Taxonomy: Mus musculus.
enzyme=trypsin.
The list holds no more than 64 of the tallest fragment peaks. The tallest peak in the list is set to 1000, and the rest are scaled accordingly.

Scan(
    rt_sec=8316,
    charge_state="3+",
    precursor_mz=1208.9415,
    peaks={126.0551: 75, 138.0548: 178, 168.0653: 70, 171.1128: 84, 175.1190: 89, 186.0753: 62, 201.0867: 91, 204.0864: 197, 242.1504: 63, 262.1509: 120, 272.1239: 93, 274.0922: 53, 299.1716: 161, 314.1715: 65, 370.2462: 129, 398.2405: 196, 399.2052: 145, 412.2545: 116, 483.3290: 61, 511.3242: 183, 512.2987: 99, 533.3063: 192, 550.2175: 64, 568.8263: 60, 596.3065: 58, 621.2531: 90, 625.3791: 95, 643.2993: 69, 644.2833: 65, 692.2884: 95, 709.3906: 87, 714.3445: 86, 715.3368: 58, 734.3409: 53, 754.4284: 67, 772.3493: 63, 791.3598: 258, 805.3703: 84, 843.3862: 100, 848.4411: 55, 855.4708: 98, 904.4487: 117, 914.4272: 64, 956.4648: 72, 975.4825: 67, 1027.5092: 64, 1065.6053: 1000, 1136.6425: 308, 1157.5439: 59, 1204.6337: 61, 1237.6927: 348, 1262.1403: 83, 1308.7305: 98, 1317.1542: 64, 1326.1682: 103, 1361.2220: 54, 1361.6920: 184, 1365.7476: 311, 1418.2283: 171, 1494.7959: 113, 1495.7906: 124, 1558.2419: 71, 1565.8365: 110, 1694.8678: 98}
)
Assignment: VAAGVLC[Trioxidation]ELAQDKEAAEAIEAEGATAPLTELLHSR
How sure: fairly confident
Competing matches: none close
PTMs: trioxidation on C7; Calculated mass: 3623.7989 Da; Error: +1.0 ppm; Explained intensity: 63%; Bond coverage: 22 of 34; Protein: Catenin beta-1 (Ctnnb1, Q02248); Species: Mus musculus; Stretches of unproven order: V1-A2, C7-E8, Q11-I19, P27-L28, L32-H33
Assigned peaks: 171.11 is b2, 175.12 is y1, 201.09 is int. EA, 242.15 is b3, 262.15 is y2, 272.12 is int. EAA, 299.17 is b4, 314.17 is int. ELA, 370.25 is a5, 398.24 is b5, 483.33 is a6, 511.32 is b6, 512.30 is y4, 533.31 is y9(2+), 568.83 is y10(2+), 625.38 is y5, 754.43 is y6, 791.36 is b8, 855.47 is y7, 904.45 is b9, 975.48 is b10, 1065.61 is y9, 1136.64 is y10, 1237.69 is y11, 1308.73 is y12, 1317.15 is y25-17(2+), 1365.75 is y13, 1494.80 is y14, 1495.79 is y14 iso1, 1565.84 is y15, 1694.87 is y16